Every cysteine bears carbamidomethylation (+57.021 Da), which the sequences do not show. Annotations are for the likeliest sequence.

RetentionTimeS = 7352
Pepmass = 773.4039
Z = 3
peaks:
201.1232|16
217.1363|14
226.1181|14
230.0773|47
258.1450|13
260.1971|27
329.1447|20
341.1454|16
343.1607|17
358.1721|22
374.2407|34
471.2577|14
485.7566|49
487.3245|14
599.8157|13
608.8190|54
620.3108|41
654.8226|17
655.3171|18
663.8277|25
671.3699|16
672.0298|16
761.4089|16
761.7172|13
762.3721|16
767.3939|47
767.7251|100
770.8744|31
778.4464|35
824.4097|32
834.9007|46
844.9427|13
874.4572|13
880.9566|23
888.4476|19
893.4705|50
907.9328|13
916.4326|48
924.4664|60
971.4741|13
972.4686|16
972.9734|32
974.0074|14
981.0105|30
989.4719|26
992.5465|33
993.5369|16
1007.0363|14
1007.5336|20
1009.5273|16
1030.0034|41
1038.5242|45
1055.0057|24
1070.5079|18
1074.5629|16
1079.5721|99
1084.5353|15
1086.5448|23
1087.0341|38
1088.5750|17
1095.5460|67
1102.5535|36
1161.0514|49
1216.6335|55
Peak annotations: 260.1971 (y2+), 374.2407 (y3+), 487.3245 (y4+), 778.4464 (y6+), 893.4705 (y7+), 992.5465 (y8+), 1079.5721 (y9+), 1216.6335 (y10+), 608.8190 (y10++), 824.4097 (y14++), 880.9566 (y15++), 924.4664 (y16++), 981.0105 (y17++), 1038.5242 (y18++), 1095.5460 (y19++), 358.1721 (b3+), 471.2577 (b4+), 671.3699 (b6+), 989.4719 (b9+), 1102.5535 (b10+), 620.3108 (b11++), 663.8277 (b12++), 770.8744 (b14++), 834.9007 (b15++), 916.4326 (b16++), 972.9734 (b17++), 1030.0034 (b18++), 1086.5448 (b19++), 599.8157 (y10-H2O++), 1087.0341 (y19-NH3++), 226.1181 (b2-NH3+), 341.1454 (b3-NH3+), 1084.5353 (b10-H2O+), 654.8226 (b12-H2O++), 655.3171 (b12-NH3++), 907.9328 (b16-NH3++), 1074.5629 (a10+), 767.3939 (p-H2O+++), 767.7251 (p-NH3+++), 201.1232 (int(LS)), 230.0773 (int(ND)), 343.1607 (int(NDL))
Top hit: KNDLSICGTLHSVDQYLNIK
Certainty: 0.99
Modifications: only the fixed ones
Formula: C100H164N28O33S
Precursor mass error: +7.0 ppm
Backbone bonds with an ion: 17 of 19
Taxon: Homo sapiens
Precursor neutral mass: 2317.190 Da
Residues the ladder does not order: C7-T9

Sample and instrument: The sample was prepared from Homo sapiens. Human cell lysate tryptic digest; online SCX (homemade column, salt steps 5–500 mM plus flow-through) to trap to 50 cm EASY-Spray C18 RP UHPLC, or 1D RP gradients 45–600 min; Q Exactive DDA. Conditions of this sample: run type: fraction series; material: cell lysate tryptic digest; method: 2D SCX-RP UHPLC-MS/MS, long gradients; fraction: SCX 100 mM salt step. Fragmentation by HCD.